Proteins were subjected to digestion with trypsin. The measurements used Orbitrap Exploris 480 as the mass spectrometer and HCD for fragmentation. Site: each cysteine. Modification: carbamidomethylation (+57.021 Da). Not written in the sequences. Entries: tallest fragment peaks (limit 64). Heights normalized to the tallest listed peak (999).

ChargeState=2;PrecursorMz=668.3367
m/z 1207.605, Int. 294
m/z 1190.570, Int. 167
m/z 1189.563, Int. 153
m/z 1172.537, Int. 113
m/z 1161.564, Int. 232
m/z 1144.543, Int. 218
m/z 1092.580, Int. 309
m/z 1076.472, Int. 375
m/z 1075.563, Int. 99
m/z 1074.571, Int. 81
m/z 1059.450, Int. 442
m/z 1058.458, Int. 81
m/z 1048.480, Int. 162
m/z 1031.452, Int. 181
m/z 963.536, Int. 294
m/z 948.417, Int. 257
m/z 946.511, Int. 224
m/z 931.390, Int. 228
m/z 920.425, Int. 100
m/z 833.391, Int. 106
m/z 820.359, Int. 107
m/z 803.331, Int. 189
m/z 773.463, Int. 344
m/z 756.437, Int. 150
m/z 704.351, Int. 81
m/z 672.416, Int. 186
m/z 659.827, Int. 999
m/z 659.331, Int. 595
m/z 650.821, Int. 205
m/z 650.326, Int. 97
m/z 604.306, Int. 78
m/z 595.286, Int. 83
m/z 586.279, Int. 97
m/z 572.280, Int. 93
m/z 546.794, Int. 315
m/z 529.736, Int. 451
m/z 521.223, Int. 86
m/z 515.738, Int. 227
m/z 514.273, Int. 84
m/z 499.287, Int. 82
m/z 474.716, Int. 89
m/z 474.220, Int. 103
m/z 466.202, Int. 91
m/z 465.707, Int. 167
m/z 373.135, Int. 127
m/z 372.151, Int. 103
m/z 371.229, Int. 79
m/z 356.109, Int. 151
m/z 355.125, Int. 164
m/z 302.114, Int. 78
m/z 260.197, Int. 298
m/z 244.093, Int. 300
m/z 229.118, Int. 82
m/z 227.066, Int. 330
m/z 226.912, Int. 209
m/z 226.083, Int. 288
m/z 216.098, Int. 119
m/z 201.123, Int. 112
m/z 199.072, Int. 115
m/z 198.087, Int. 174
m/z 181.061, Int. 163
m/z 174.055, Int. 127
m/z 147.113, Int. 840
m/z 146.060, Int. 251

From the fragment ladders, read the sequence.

Taking the precursor at m/z 668.3367 with its charge of 2+, we get a neutral mass of 1334.659 Da.

In the y series, reading runs from the C-terminus and begins at water plus a proton (19.018):
y1 147.113: +128.095 = K
y2 260.197: +113.084 = L/I
y(n) 672.416: +412.219 = a gap that this step does not resolve
y(n) 773.463: +101.047 = T
y(n) 963.536: +190.073 = W(+3.99)
y(n) 1092.580: +129.044 = E
y(n) 1207.605: +115.025 = D
Going from the last y ion to the whole peptide (MH+): 128.06 = Q

We read the b series from the N-terminus, starting from a proton (1.007):
b2 244.093: +243.086 = a gap that could be D + Q, or E + N, or G + W
b3 373.135: +129.042 = E
b(n) 820.359: +447.224 = a gap that this step does not resolve
b(n) 948.417: +128.058 = Q
b(n) 1076.472: +128.055 = Q
b(n) 1189.563: +113.091 = L/I
What is left from the last b ion to MH+ less water: 128.09 = K

Across the two ladders, b 820.359 to the complement of y 672.416: 156.10 = R

Peptide matched to the spectrum: QDEW[Trp->Kynurenin]TRQQIK, computed mass 1334.658 Da. The masses do not tell L from I, so that choice is not read from the ladders.

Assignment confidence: 90%
Peak identities: 147.113 is y1, 260.197 is y2, 672.416 is y5, 773.463 is y6, 963.536 is y7, 1092.580 is y8, 546.794 is y8²⁺, 1207.605 is y9, 604.306 is y9²⁺, 244.093 is b2, 373.135 is b3, 820.359 is b6, 948.417 is b7, 474.716 is b7²⁺, 1076.472 is b8, 1189.563 is b9, 595.286 is b9²⁺, 371.229 is y3-NH3, 499.287 is y4-NH3, 756.437 is y6-NH3, 946.511 is y7-NH3, 1074.571 is y8-H2O, 1075.563 is y8-NH3, 1190.570 is y9-NH3, 226.083 is b2-H2O, 227.066 is b2-NH3, 355.125 is b3-H2O, 356.109 is b3-NH3, 803.331 is b6-NH3, 931.390 is b7-NH3, 465.707 is b7-H2O²⁺, 466.202 is b7-NH3²⁺, 1058.458 is b8-H2O, 1059.450 is b8-NH3, 529.736 is b8-H2O²⁺, 1172.537 is b9-NH3, 586.279 is b9-H2O²⁺, 216.098 is a2, 920.425 is a7, 1048.480 is a8, 1161.564 is a9, 659.331 is precursor-H2O²⁺, 659.827 is precursor-NH3²⁺, 514.273 is int TRQQ